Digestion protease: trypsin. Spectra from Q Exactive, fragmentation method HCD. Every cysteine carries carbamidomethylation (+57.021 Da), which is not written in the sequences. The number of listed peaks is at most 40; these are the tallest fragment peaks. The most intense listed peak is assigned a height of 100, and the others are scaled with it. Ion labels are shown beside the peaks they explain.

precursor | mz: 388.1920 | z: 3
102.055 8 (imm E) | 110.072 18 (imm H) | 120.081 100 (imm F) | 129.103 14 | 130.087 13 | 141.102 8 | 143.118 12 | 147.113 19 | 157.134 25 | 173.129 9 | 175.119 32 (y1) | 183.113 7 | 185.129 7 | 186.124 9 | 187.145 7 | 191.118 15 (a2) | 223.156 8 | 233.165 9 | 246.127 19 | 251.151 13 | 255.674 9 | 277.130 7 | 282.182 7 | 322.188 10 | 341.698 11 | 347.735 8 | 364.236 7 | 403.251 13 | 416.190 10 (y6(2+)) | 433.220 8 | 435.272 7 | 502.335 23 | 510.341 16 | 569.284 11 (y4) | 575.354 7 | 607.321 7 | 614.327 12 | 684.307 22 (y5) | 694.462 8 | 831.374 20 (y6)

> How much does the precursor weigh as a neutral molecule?
1161.554 Da = 3 × (m/z − 1.00728).

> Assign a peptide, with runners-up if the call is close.
FALFDEQHR
Reliability: high, 98%
Not ruled out: -